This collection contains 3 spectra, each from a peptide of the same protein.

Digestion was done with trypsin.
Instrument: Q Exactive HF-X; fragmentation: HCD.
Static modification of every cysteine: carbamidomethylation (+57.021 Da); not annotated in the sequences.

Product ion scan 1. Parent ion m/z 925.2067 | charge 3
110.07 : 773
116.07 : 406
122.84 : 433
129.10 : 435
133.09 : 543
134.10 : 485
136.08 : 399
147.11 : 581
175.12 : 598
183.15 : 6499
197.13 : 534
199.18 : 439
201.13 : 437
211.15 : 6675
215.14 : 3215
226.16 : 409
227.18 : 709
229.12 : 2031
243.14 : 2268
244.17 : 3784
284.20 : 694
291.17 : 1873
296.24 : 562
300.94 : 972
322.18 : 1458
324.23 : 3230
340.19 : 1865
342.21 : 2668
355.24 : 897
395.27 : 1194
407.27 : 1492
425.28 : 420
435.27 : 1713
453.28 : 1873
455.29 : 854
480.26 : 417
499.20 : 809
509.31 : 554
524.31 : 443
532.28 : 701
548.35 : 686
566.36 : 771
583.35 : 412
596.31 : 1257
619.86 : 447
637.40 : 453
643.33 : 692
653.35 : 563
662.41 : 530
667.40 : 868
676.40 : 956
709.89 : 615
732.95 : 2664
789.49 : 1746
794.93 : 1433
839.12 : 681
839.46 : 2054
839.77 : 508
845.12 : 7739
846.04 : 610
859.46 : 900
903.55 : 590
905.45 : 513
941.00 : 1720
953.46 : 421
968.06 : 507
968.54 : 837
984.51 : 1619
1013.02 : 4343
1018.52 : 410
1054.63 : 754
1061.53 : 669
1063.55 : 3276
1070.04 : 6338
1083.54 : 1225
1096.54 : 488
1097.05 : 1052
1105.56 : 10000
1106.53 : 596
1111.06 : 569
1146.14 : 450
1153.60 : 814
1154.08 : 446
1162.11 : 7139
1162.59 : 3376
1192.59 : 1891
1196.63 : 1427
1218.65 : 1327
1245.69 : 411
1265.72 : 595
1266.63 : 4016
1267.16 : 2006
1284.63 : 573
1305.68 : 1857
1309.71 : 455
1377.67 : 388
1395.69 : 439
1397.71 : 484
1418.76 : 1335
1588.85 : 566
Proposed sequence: LGIAQAIIHHPSLLILDEPLNGVDPK
Conf.: 0.99
Other contenders: none in contention
Labelled peaks:
y2	244.17
b14²⁺	732.95
y8	839.46
b15²⁺	789.49
y11	1196.63
y10	1083.54
b13²⁺	676.40
b4	355.24
b13-H2O²⁺	667.40
imm. H	110.07
b10	1054.63
b3	284.20
b16²⁺	846.04
b24²⁺	1265.72
b17²⁺	903.55
y1	147.11
b18²⁺	968.06
y12	1309.71
y21²⁺	1146.14
b12²⁺	619.86
y1-H2O	129.10
y23²⁺	1245.69
y2-H2O	226.16
Likely interfering peptide: VELLQPYQINMEMIK (2+, m/z 925.00): b2 229.12, b3 342.21, b4 455.29, b5 583.35, y10 1266.63

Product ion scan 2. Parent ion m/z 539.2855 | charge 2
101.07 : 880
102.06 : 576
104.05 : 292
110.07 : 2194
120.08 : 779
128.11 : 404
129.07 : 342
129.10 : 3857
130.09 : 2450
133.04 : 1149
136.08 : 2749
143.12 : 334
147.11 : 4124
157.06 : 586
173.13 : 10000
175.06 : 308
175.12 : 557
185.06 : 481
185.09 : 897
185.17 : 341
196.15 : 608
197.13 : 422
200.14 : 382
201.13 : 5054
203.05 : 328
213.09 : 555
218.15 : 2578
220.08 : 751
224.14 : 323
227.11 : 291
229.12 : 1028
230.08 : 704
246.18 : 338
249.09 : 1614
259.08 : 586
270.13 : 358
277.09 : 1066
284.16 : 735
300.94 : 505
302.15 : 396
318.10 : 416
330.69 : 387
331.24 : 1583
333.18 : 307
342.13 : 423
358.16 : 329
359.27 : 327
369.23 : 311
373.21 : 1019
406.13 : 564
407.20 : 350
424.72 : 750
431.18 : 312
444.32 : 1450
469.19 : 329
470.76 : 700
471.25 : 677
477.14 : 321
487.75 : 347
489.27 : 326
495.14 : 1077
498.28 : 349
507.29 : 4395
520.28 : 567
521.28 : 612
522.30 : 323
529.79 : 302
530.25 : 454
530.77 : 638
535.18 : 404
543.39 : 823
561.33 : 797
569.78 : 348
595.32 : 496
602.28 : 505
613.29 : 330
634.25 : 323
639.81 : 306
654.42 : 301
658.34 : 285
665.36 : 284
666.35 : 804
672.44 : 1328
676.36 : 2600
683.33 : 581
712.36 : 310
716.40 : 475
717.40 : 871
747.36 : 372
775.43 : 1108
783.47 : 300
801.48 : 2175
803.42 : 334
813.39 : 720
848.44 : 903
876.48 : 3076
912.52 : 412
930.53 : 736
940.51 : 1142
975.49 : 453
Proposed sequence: M(ox)EEEVLLAK
Conf.: 0.99
Other contenders: none in contention
Labelled peaks:
y2-NH3	201.13
precursor-CH4SO²⁺	507.29
y1	147.11
y1-H2O	129.10
y2	218.15
y1-NH3	130.09
y7	801.48
a2	249.09
y3	331.24
y4	444.32
y6	672.44
b2	277.09
y5	543.39
y8	930.53
int. EEVL	471.25
precursor-NH3²⁺	530.77
b2-H2O	259.08
b6-CH4SO	683.33
imm. E	102.06
b3	406.13
b2-CH4SO	213.09
b3-CH4SO	342.13
y8-H2O	912.52
b4	535.18
y2-H2O	200.14
int. EEV	358.16
b5	634.25
y6-H2O	654.42
y7-H2O	783.47
imm. M	104.05

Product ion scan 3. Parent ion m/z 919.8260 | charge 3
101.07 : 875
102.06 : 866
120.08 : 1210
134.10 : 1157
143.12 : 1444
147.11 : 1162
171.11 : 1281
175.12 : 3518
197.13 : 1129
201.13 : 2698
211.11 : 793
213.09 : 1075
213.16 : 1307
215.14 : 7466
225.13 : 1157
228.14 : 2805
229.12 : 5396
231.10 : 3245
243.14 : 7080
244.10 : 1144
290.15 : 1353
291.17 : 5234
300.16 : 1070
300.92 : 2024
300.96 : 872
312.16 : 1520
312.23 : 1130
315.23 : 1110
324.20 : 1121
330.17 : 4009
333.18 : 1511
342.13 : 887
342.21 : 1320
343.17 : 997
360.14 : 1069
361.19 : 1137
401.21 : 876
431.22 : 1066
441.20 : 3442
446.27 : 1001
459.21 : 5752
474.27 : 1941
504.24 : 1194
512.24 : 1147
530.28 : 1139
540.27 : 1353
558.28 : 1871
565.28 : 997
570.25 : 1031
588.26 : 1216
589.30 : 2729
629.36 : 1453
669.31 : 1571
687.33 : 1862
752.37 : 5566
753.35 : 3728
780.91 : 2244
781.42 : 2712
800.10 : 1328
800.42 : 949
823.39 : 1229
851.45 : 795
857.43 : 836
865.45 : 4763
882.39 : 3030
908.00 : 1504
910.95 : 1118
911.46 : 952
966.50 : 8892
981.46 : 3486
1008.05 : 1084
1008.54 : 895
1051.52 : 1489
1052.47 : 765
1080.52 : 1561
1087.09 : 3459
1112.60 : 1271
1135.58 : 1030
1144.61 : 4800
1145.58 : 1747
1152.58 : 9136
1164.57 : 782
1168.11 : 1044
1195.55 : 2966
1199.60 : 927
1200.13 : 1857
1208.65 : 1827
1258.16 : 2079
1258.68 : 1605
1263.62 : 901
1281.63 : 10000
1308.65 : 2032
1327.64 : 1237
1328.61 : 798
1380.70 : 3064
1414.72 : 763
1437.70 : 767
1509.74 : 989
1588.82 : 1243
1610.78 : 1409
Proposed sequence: EIVQDGTSILISSHLLSEM(ox)ELLADK
Conf.: 0.99
Other contenders: none in contention
Labelled peaks:
a2	215.14
b2	243.14
y21²⁺	1144.61
y20²⁺	1087.09
y23²⁺	1258.16
y22-NH3²⁺	1200.13
y22²⁺	1208.65
y3	333.18
y16²⁺	908.00
y9	1051.52
b3	342.21
y21-CH4SO²⁺	1112.60
y14	1588.82
y1	147.11
b2-H2O	225.13
b3-H2O	324.20
y18²⁺	1008.05
int. LAD	300.16
y4	446.27
int. VQD	343.17
imm. Q	101.07
a1	102.06
y15²⁺	851.45
Likely interfering peptide: VETEVEWTLYDLADR (2+, m/z 919.95): y1 175.12, b2 229.12, y2 290.15, b3 330.17, y3 361.19, b4 459.21, y4 474.27, b5 558.28, y5 589.30, b6 687.33, y6 752.37, y7 865.45, y8 966.50, y9 1152.58, y10 1281.63, y11 1380.70, y12 1509.74

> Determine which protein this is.
ABC transporter ATP-binding protein (RAK27_10390, A0AAW9K749, Carnobacterium maltaromaticum).

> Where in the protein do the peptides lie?
MEEEVLLAK (1-9), LGIAQAIIHHPSLLILDEPLNGVDPK (143-168), EIVQDGTSILISSHLLSEMELLADK (179-203).

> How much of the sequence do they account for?
The coverage comes to 60 of 308 residues, or 19%.